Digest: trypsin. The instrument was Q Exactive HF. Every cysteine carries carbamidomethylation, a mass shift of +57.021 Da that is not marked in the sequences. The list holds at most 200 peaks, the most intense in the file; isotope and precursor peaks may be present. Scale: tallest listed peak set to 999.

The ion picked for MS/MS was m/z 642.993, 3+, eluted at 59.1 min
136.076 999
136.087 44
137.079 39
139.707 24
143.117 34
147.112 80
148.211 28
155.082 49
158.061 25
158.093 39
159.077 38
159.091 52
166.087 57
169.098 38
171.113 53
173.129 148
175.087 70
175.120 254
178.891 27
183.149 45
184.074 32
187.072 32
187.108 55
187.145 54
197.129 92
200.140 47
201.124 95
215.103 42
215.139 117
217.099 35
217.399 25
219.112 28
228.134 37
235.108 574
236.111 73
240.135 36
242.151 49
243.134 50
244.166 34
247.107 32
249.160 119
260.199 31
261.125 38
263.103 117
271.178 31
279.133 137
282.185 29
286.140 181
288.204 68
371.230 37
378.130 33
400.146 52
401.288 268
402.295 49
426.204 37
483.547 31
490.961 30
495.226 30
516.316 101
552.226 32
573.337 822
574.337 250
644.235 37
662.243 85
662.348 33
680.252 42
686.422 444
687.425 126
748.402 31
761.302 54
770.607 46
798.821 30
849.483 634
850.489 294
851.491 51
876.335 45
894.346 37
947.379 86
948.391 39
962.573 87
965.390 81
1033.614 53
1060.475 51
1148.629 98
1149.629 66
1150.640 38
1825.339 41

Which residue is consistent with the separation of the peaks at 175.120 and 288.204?
They sit 113.084 apart, and that matches leucine or isoleucine (L/I) (residue mass 113.084).

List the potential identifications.
DFDGSGTVDAIYLGDLLR (confidence 99%)

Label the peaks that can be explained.
- Imm-Y, 136.08
- y5+, 573.34
- y7+, 849.48
- a2+, 235.11
- y6+, 686.42
- y7+ iso1, 850.49
- y3+, 401.29
- y1+, 175.12
- y5+ iso1, 574.34
- VDA internal, 286.14
- TV-CO internal, 173.13
- y6+ iso1, 687.43
- b2+, 263.10
- y4+, 516.32
- y10+, 1148.63
- TV internal, 201.12
- y8+, 962.57
- b10-H2O+, 947.38
- b7-H2O+, 662.24
- b10+, 965.39
- a2+ iso1, 236.11
- y2+, 288.20
- y10+ iso1, 1149.63
- VD-CO internal, 187.11
- LG internal, 171.11
- y9+, 1033.61
- y7+ iso2, 851.49
- y3+ iso1, 402.30
- b9-H2O+, 876.34
- VD internal, 215.10
- b7+, 680.25
- y1-NH3+, 158.09
- Imm-Y iso1, 137.08
- GT internal, 159.08
- y10+ iso2, 1150.64
- b9+, 894.35
- LG-CO internal, 143.12
- b3+, 378.13
- DA internal, 187.07
- y2-NH3+, 271.18

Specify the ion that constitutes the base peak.
The ion observed at m/z 136.076 is Imm-Y. It represents the immonium ion of tyrosine.

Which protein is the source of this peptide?
Myosin light chain alkali (A0A9E7YV02, Locusta migratoria), residues 20 to 37.